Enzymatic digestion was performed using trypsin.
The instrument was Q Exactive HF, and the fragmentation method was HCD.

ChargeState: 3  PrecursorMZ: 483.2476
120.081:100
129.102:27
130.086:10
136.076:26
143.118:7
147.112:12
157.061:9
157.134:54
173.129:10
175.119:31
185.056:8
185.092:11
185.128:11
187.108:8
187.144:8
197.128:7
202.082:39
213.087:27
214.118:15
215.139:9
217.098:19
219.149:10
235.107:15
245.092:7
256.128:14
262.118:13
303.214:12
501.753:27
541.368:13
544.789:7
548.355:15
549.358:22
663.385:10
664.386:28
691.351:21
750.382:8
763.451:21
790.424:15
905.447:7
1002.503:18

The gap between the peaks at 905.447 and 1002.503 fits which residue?
The gap is 97.056, which matches proline (P), residue mass 97.053.

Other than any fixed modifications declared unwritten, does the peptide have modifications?
No, none to report.

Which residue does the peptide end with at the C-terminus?
Lysine [K].

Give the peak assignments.
147.112,y1
303.214,y2
691.351,y5
790.424,y6
905.447,y7
1002.503,y8
501.753,y8^2
185.128,b2
129.102,y1-H2O
130.086,y1-NH3
157.134,a2
120.081,imm. F

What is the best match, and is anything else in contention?
ALFNPDVSWDRK, probability 0.99

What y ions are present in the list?
y1, y2, y5, y6, y7 and y8.

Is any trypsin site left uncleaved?
Total missed: 1 (after R11).

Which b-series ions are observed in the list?
b2.

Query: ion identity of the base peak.
m/z 120.081 is due to imm. F, that is, the immonium ion of phenylalanine.